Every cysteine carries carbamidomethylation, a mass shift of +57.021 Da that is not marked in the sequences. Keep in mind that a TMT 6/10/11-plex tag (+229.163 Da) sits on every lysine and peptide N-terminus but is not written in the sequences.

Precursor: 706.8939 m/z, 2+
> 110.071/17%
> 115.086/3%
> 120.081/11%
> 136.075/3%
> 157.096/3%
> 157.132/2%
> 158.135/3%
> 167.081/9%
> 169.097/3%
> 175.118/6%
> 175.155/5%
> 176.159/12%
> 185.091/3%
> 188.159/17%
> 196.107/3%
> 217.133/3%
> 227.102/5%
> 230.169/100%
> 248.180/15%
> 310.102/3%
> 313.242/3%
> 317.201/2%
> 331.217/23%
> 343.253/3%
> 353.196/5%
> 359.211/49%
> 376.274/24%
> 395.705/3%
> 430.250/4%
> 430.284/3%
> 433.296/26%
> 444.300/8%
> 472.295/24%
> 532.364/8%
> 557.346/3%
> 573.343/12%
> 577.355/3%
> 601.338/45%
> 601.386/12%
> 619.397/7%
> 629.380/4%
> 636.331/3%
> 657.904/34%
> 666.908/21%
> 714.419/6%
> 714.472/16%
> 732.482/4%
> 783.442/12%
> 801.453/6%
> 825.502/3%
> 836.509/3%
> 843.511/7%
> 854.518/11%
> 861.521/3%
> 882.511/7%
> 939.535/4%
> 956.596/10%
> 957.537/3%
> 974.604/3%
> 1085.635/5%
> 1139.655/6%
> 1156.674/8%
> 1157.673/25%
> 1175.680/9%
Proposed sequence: ELEIS(ph)VGK
Confidence: 99%
Calculated mass: 1411.7729 Da; Precursor error: +0.2 ppm; Backbone bonds with an ion: 7 of 7; Source protein: Histone acetyltransferase KAT6A (KAT6A, Q92794); Taxon: Homo sapiens
Peak labels: internal VG at 157.10 | cleaved tag at 230.17 | a1 at 331.22 | b1 at 359.21 | y1 at 376.27 | y2 at 433.30 | a2 at 444.30 | b2 at 472.30 | y3 at 532.36 | a3 at 573.34 | b3 at 601.34 | y4-H3PO4 at 601.39 | prec-H3PO4 2+ at 657.90 | b4 at 714.42 | y5-H3PO4 at 714.47 | b5-H3PO4 at 783.44 | y6-H3PO4 at 843.51 | b6-H3PO4 at 882.51 | b7-H3PO4 at 939.54 | y7-H3PO4 at 956.60

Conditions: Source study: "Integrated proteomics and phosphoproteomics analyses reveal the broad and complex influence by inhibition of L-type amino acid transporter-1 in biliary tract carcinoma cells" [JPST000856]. This one is from Homo sapiens. Sample details: strain: KKU-100; material: biliary tract cancer cells; extract: IMAC phosphopeptide enrichment. The proteins were cleaved with trypsin. The instrument was Q Exactive.